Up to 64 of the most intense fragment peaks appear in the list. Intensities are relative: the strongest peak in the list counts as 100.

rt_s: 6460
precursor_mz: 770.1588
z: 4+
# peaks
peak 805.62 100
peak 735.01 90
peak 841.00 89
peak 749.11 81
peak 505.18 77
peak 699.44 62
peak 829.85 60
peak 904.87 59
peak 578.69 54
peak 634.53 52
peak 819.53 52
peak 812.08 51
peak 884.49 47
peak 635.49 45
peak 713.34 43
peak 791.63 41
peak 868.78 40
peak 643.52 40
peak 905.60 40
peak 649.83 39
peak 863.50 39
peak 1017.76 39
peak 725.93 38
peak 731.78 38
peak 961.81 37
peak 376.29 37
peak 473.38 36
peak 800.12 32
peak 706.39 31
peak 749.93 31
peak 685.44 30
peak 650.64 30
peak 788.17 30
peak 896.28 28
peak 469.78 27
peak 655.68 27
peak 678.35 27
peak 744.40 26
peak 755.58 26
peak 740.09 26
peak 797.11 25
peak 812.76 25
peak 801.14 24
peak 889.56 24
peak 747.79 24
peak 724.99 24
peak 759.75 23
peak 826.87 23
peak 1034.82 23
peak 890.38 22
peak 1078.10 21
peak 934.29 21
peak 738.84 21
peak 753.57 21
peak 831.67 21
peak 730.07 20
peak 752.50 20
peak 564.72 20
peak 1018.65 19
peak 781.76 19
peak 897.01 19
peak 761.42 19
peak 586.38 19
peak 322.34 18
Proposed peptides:
* (+229.16)-ALGDHSQAFLQAIADNNIQDHNVK(+229.16) - 0.99
Chemical formula: C128[13C]8H215N37[15N]2O42
Precursor mass error: -1.1 ppm
Explained intensity: 28%
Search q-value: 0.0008
Observed mass: 3076.606 Da
Matched peaks:
376.29 → y1
469.78 → b7(2+)
586.38 → b4
699.44 → b11(2+)
735.01 → b12(2+)
791.63 → b13(2+)
805.62 → y12(2+)
826.87 → b14(2+)
831.67 → y20(3+)
841.00 → y13(2+)
884.49 → b15(2+)
904.87 → y14(2+)
961.81 → y15(2+)

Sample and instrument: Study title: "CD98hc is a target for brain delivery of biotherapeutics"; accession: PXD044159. Derived from Homo sapiens. Proteolysis was carried out with trypsin. Peptides were fragmented with CID and the spectra were recorded on Orbitrap Fusion. Fragment m/z values are accurate only to about 0.5.